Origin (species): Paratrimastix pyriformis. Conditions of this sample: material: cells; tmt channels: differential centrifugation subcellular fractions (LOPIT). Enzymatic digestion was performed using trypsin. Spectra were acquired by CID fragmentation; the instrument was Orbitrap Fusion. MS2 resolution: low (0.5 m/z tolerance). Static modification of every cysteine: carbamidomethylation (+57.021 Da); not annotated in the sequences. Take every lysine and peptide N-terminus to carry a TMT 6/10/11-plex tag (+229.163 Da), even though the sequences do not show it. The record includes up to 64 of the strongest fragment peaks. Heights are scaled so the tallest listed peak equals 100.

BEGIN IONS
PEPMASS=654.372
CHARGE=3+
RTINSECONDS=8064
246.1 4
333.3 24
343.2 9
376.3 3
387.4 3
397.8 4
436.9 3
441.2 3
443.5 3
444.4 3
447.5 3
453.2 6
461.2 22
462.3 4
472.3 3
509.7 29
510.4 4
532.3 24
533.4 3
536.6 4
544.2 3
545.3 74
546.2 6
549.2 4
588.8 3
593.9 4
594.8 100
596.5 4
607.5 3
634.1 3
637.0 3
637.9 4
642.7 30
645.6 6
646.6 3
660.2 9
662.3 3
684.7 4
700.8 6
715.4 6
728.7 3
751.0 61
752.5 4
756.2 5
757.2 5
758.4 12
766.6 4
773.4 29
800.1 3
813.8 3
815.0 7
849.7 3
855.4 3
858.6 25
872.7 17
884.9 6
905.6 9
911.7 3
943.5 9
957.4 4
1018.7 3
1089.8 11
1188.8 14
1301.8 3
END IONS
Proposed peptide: YGVLDQLAVLQAQSAR (very strong, 99%)
Mods: only the fixed ones; Calculated monoisotopic mass: 1960.0945 Da; Bond coverage: 9 of 15; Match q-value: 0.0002; From protein: Ribosomal protein L19 (PAPYR_10548, A0ABQ8U7J0); Taxon: Paratrimastix pyriformis; Measured neutral mass: 1960.094 Da; Order taken from the database: Y1-Q6, A15-R16
Peak identities: b9++ at 594.8 | b8++ at 545.3 | b12++ at 751.0 | y7 at 773.4 | b14++ at 858.6 | y3 at 333.3 | y5 at 532.3 | y4 at 461.2 | y8 at 872.7 | b9 at 1188.8 | b8 at 1089.8 | y9 at 943.5 | b6 at 905.6 | y6 at 660.2 | b13++ at 815.0 | b11++ at 715.4 | y4 M+1 at 462.3 | y2 at 246.1 | y8++ at 436.9 | b10 at 1301.8 | b7 at 1018.7 | y5 M+1 at 533.4 | y9++ at 472.3